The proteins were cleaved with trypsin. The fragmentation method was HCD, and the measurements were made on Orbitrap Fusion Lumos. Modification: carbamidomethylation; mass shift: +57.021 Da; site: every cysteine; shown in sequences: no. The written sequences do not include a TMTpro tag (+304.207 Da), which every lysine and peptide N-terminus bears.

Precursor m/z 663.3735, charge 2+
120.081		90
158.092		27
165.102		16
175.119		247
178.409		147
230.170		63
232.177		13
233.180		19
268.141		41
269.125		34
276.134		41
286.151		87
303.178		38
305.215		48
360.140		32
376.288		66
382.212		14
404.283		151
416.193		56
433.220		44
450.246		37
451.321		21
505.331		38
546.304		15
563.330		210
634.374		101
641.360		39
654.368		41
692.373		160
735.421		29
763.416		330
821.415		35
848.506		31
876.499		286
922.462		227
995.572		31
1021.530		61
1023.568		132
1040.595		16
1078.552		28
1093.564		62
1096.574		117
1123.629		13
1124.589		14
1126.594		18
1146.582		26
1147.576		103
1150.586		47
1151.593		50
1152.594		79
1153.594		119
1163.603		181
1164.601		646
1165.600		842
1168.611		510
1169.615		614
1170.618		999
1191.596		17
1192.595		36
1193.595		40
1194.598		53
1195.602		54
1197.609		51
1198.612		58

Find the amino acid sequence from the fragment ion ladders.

The precursor at m/z 663.3735 with charge 2+ has a neutral mass of 1324.732 Da.

Series: y; read from: C-terminus; start: water plus a proton (19.018):
y1 175.119: +156.101 = R
y2 303.178: +128.059 = Q
y3 450.246: +147.068 = F
y4 563.330: +113.084 = L/I
y5 692.373: +129.043 = E
y6 821.415: +129.042 = E
y7 922.462: +101.047 = T
The whole peptide (MH+) lies 403.28 above the last y ion, matching V with the terminal +304.21

We read the b series from the N-terminus, starting from a proton (1.007):
b1 404.283: +403.276 = V with the terminal +304.21
b2 505.331: +101.048 = T
b3 634.374: +129.043 = E
b4 763.416: +129.042 = E
b5 876.499: +113.083 = L/I
b6 1023.568: +147.069 = F
Gap from the last b ion to MH+ - H2O: 284.16 = a gap (could be Q + R, in either order)

Match = VTEELFQR, mass (calc.) = 1324.731 Da. The steps do not tell L from I, so the letters chosen there are not shown by the ladders.

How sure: near certain
Assigned peaks: {"imm(F)": 120.081, "y1-NH3": 158.092, "y1": 175.119, "y2-NH3": 286.151, "y2": 303.178, "tag ion": 305.215, "int. TEE": 360.140, "a1": 376.288, "b1": 404.283, "y3-NH3": 433.220, "y3": 450.246, "b2": 505.331, "y4-NH3": 546.304, "y4": 563.330, "b3": 634.374, "p-H2O(2+)": 654.368, "y5": 692.373, "a4": 735.421, "b4": 763.416, "y6": 821.415, "a5": 848.506, "b5": 876.499, "y7": 922.462, "a6": 995.572, "b6": 1023.568}